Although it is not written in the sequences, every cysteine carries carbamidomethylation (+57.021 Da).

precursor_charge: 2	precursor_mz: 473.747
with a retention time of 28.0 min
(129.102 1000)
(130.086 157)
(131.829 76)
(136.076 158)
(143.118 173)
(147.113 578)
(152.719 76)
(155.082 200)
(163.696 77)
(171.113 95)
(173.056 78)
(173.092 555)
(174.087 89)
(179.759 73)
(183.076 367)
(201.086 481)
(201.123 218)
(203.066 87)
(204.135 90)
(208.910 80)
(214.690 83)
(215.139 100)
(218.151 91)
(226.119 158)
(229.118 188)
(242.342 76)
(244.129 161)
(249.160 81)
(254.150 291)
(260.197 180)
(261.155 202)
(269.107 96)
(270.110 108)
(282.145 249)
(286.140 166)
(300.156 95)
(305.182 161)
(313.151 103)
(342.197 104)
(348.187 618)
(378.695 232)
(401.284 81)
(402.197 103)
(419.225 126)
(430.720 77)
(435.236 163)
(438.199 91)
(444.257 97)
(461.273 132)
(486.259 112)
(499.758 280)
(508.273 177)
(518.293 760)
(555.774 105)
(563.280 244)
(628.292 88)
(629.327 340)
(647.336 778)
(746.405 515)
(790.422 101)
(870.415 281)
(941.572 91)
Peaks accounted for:
y1	147.113
y2	261.155
y3	348.187
y4	461.273
y5	518.293
y6	647.336
y7	746.405
b2	201.086
b3	300.156
y1-H2O	129.102
y1-NH3	130.086
y2-NH3	244.129
y6-H2O	629.327
b2-H2O	183.076
b3-H2O	282.145
a2	173.092
internal AV-CO	143.118
internal AV	171.113
internal LS	201.123
internal VE	229.118
internal VEG	286.140
Peptide candidates: {"EAVEGLSNK": 0.99}
PTMs: none | Calculated mass: 945.4767 Da | Explained intensity: 60% | Backbone bonds with an ion: 7 of 8 | Protein: Interleukin enhancer-binding factor 2 homolog isoform X1 (LOC113505581, A0A7E5WVH9)

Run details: The biological material was derived from Trichoplusia ni. Sample details: strain: High Five cells; material: purified recombinant human UBR4/KCMF1/CALM1 complex with copurified insect proteins; extract: HisTrap affinity and size-exclusion purification. The digesting enzyme was trypsin. Fragmentation by HCD; spectra measured on Orbitrap Exploris 480.